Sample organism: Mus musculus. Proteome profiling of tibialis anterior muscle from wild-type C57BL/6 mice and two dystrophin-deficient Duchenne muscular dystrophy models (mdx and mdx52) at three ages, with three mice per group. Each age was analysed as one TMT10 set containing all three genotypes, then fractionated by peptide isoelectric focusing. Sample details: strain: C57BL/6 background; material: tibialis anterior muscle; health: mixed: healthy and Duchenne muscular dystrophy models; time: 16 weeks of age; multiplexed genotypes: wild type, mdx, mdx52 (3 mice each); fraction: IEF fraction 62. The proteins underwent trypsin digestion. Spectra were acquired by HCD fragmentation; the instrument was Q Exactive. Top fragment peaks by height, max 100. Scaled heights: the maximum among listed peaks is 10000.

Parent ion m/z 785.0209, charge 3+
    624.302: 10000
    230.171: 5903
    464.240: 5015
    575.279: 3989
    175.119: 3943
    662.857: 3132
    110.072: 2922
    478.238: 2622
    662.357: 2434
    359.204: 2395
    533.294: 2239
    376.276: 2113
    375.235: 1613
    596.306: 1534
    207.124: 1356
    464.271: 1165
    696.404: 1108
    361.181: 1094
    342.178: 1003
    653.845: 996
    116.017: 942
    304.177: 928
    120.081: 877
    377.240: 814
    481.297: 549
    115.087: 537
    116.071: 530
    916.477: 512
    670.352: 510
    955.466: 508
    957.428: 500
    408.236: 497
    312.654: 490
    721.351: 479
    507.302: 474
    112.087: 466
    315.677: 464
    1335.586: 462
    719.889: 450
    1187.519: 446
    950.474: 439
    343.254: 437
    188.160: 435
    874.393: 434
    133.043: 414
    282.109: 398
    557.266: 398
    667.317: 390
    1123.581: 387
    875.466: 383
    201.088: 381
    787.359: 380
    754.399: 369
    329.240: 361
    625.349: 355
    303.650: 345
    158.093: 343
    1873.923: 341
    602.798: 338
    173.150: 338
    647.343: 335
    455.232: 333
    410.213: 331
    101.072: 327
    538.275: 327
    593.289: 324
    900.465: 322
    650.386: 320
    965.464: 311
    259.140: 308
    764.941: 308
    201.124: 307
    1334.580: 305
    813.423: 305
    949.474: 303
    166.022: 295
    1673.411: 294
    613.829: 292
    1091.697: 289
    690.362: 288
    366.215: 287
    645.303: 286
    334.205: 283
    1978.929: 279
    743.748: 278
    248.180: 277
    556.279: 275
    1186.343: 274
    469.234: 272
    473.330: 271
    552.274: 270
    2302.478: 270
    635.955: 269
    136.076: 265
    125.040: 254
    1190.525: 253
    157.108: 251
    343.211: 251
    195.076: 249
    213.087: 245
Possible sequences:
  (+229.16)-FSC(+57.02)PPHFTEM(+15.99)SPDSEPSR [high, 99%]
Calculated mass: 2352.0354 Da
Backbone bonds with an ion: 10 of 17
Protein's organism: Mus musculus
Observed mass: 2352.041 Da
Stretches of unproven order: P5-H6, F7-M10, P12-D13, S14-E15, P16-S17
Marked peaks:
175.119,y1
359.204,y3
575.279,y5
787.359,y7
874.393,y8
377.240,b1
464.271,b2
624.302,b3
721.351,b4
955.466,b6
478.238,b6²⁺
157.108,y1-H2O
158.093,y1-NH3
342.178,y3-NH3
557.266,y5-H2O
957.428,y9-CH4SO
1187.519,y11-CH4SO
1334.580,y12-CH4SO
469.234,b6-H2O²⁺
593.289,b8-H2O²⁺
596.306,a3
110.072,immonium H
112.087,immonium R-NH3
120.081,immonium F
133.043,immonium C(cam)
230.171,cleaved tag
1335.586,y12-CH4SO 13C